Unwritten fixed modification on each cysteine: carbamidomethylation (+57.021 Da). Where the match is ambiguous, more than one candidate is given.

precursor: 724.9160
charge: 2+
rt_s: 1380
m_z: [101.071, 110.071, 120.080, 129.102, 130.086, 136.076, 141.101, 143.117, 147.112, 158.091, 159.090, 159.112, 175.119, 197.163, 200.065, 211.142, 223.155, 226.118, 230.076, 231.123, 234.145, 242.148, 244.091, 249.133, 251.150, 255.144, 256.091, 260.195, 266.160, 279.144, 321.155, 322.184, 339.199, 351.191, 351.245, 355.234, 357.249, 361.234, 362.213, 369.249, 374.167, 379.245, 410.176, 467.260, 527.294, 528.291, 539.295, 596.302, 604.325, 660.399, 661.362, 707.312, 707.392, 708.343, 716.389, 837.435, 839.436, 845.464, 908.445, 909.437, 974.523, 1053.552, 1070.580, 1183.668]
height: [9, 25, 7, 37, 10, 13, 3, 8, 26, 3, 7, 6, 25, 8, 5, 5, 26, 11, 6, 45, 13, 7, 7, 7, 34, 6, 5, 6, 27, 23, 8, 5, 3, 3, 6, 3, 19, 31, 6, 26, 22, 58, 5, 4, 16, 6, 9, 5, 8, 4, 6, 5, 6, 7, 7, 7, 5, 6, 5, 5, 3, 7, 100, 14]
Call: KHIPQLQEQLSK [99%]
Mods: none
Molecular formula: C64H109N19O19
Calculated mass: 1447.8147 Da
Precursor error: +1.9 ppm
Cleavages seen: 7 of 11
Species: Homo sapiens
Neutral mass: 1447.817 Da
Interpreted peaks: 101.071 (imm. Q), 110.071 (imm. H), 129.102 (y1-H2O), 130.086 (y1-NH3), 147.112 (y1), 211.142 (internal IP), 223.155 (internal HI-CO), 226.118 (internal PQ), 234.145 (y2), 242.148 (internal QL), 249.133 (b2-NH3), 251.150 (internal HI), 266.160 (b2), 339.199 (internal IPQ), 351.245 (a3), 361.234 (b3-H2O), 362.213 (b3-NH3), 379.245 (b3), 467.260 (internal PQLQ), 596.302 (internal PQLQE), 604.325 (y5), 716.389 (prec-NH3(2+)), 845.464 (y7), 974.523 (b8), 1053.552 (y9-NH3), 1070.580 (y9), 1183.668 (y10)

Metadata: Derived from Homo sapiens. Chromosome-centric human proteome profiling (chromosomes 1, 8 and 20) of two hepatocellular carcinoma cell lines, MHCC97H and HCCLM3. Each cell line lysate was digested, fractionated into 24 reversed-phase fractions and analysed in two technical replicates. Sample conditions: run type: fraction series; strain: MHCC97H; material: cells; health: hepatocellular carcinoma; method: Q Exactive, data-dependent LC-MS/MS. MS2 fragmentation method: HCD.